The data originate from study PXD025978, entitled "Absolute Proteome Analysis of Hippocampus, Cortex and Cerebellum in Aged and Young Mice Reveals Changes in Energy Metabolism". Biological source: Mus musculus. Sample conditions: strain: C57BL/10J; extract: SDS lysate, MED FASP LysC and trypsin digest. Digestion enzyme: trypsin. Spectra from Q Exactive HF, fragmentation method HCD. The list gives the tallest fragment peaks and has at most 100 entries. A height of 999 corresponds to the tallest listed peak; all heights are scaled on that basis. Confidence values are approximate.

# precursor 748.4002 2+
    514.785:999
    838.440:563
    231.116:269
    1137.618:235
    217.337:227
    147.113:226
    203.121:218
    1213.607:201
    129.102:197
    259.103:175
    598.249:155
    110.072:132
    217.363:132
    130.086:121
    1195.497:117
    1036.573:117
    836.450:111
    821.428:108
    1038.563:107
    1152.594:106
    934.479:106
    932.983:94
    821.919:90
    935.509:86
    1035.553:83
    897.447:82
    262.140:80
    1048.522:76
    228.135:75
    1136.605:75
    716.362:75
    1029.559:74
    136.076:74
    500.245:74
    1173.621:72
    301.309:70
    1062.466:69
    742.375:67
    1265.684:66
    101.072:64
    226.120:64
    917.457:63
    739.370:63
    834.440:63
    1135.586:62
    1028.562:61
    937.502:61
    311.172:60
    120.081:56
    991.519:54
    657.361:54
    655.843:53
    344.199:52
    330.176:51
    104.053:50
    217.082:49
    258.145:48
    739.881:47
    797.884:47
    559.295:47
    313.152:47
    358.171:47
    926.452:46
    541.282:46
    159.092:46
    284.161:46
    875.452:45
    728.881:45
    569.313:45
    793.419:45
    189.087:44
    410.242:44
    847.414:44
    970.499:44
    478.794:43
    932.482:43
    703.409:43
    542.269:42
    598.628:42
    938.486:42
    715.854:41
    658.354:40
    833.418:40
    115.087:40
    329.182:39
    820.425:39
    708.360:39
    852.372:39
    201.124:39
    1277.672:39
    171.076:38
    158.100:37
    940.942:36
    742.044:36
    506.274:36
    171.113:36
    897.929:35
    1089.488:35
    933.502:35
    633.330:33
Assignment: MVINTVPQLHSEK
Conf.: 0.99
Not ruled out: nothing close
PTMs: none
Chemical formula: C65H110N18O20S
Monoisotopic mass: 1494.7864 Da
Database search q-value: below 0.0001
Protein match: Semaphorin-4D (Sema4d, O09126)
Organism: Mus musculus
Observed mass: 1494.786 Da
Order not shown by the fragments: M1-V2, P7-L9, H10-E12
Fragment ions: 101.072 -> imm. Q, 104.053 -> imm. M, 110.072 -> imm. H, 129.102 -> y1-H2O, 130.086 -> y1-NH3, 147.113 -> y1, 203.121 -> a2, 231.116 -> b2, 258.145 -> y2-H2O, 311.172 -> internal-INT-H2O, 329.182 -> internal-INT, 344.199 -> b3, 500.245 -> y4, 541.282 -> b5-H2O, 542.269 -> b5-NH3, 559.295 -> b5, 658.354 -> b6, 739.881 -> precursor-NH3++, 820.425 -> y7-H2O, 838.440 -> y7, 937.502 -> y8, 1038.563 -> y9, 1135.586 -> y10-NH3, 1152.594 -> y10, 1265.684 -> y11